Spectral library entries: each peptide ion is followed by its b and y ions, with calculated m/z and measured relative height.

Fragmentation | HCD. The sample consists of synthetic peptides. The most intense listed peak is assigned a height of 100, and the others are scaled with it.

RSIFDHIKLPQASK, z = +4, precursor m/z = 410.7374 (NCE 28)
147.113 34 y1
234.145 28 y2
244.140 6 b2
265.650 70 y5++
305.182 63 y3
322.192 3 y6++
341.210 62 y9+++
357.224 63 b3
370.885 19 b9+++
378.693 79 b6++
379.552 9 y10+++
386.240 20 y7++
403.236 36 b10+++
428.575 6 y11+++
433.241 24 y4
435.235 24 b7++
442.782 23 y8++
445.923 11 b11+++
466.270 2 y12+++
469.602 14 b12+++
498.612 14 b13+++
499.283 54 b8++
504.293 27 b4
511.311 36 y9++
530.293 73 y5
555.825 59 b9++
568.825 17 y10++
604.351 3 b10++
619.320 100 b5
642.359 7 y11++
643.377 26 y6
668.380 7 b11++
703.899 4 b12++
742.417 2 y13++
756.379 26 b6
771.472 11 y7
869.463 12 b7
884.556 3 y8

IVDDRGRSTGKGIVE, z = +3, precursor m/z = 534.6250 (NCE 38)
148.060 61 y1
213.160 11 b2
247.129 36 y2
328.187 3 b3
406.722 7 b7++
450.238 3 b8++
529.273 4 b10++
580.331 4 y11++
593.320 34 b11++
599.315 20 b5
621.831 100 b12++
637.844 5 y12++
678.373 51 b13++
695.358 7 y13++
727.907 9 b14++
744.892 7 y14++
1057.538 1 b10

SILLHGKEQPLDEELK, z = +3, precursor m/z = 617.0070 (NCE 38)
147.113 44 y1
201.123 100 b2
260.197 45 y2
314.207 39 b3
389.239 8 y3
422.227 8 y7++
427.292 2 b4
518.282 17 y4
564.350 5 b5
608.856 1 b11++
633.309 19 y5
643.335 3 y11++
666.370 1 b12++
711.865 14 y12++
746.393 10 y6
749.467 2 b7
768.407 5 y13++
824.949 2 y14++
843.446 34 y7
878.509 2 b8
971.504 1 y8
1006.568 3 b9
1100.547 5 y9
1228.642 3 y10
1285.663 8 y11

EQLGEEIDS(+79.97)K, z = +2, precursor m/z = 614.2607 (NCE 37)
147.113 100 y1
258.108 88 b2
429.138 25 y3
857.329 19 y7

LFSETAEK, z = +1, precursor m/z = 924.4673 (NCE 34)
147.113 25 y1
261.160 47 b2
276.155 37 y2
347.193 72 y3
348.192 32 b3
448.240 100 y4
477.234 8 b4
577.283 29 y5
578.282 9 b5
649.319 9 b6
664.315 79 y6
778.362 7 b7
811.383 19 y7

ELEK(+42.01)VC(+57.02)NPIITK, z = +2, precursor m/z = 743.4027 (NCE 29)
147.113 10 y1
243.134 12 b2
248.160 44 y2
361.245 24 y3
372.177 4 b3
423.231 1 y7++
472.765 1 y8++
474.329 2 y4
542.282 12 b4
557.818 13 y9++
571.381 33 y5
622.339 5 y10++
641.350 7 b5
678.881 2 y11++
685.424 21 y6
801.381 1 b6
845.455 100 y7
915.424 3 b7
944.523 72 y8
1012.477 1 b8
1114.629 26 y9
1125.561 3 b9
1243.672 15 y10

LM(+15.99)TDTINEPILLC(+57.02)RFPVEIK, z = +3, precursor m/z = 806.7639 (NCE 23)
260.197 6 y2
261.127 42 b2
362.174 6 b3
477.201 6 b4
578.249 3 b5
691.333 3 b6
742.937 10 y12++
864.479 29 y14++
921.021 16 y15++
971.545 19 y16++
1029.059 19 y17++
1079.583 100 y18++

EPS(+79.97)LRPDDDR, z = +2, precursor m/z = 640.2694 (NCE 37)
175.119 54 y1
227.103 2 b2
290.146 100 y2
387.180 8 y6++
405.173 19 y3
443.723 15 y7++
520.200 2 y4
617.253 37 y5

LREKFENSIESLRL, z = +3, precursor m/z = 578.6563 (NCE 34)
132.102 6 y1
270.192 5 b2
288.203 5 y2
337.703 6 b5++
399.235 6 b3
401.287 4 y3
402.224 10 b6++
459.246 7 b7++
488.319 33 y4
502.762 10 b8++
527.330 11 b4
559.304 2 b9++
617.362 100 y5
667.341 2 b11++
674.398 5 b5
730.446 31 y6
803.441 15 b6
810.939 2 y13++
817.478 23 y7
917.484 5 b7
931.521 12 y8
1004.516 3 b8
1060.563 2 y9

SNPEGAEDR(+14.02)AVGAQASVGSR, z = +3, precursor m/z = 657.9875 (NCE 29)
202.082 19 b2
319.172 4 y3
505.273 5 y5
576.310 9 y6
586.828 5 y12++
644.342 7 y13++
704.369 5 y7
708.863 11 y14++
744.382 7 y15++
772.892 65 y16++
832.427 9 y9
837.414 26 y17++
885.940 100 y18++

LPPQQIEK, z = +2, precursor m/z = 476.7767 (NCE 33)
147.113 19 y1
211.144 14 b2
276.155 5 y2
371.708 21 y6++
389.239 3 y3
420.235 91 y7++
517.298 10 y4
564.314 9 b5
645.357 7 y5
742.409 100 y6
839.462 15 y7

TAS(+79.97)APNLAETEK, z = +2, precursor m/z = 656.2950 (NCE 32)
147.113 7 y1
173.092 22 b2
276.155 3 y2
340.090 3 b3
377.203 10 y3
451.235 42 y8++
486.753 2 y9++
506.246 11 y4
577.283 20 y5
690.367 12 y6
804.410 16 y7
901.463 100 y8
972.500 11 y9
1139.498 6 y10

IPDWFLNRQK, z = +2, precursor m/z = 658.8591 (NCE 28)
147.113 3 y1
211.144 4 b2
326.171 5 b3
431.272 1 y3
496.277 15 y7++
512.250 2 b4
545.315 5 y4
553.791 8 y8++
585.806 2 b9++
602.317 100 y9++
658.399 22 y5
805.468 9 y6
991.547 7 y7
1106.574 9 y8
1203.627 3 y9

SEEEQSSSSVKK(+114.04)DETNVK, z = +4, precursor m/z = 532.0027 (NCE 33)
147.113 20 y1
217.082 53 b2
246.181 7 y2
346.124 19 b3
360.224 6 y3
461.272 13 y4
475.167 17 b4
538.291 30 y8++
587.825 19 y9++
590.314 12 y5
603.226 11 b5
631.341 46 y10++
674.857 100 y11++
690.258 6 b6
705.341 22 y6
718.373 59 y12++
761.889 50 y13++
825.918 8 y14++
947.479 16 y7
1075.574 8 y8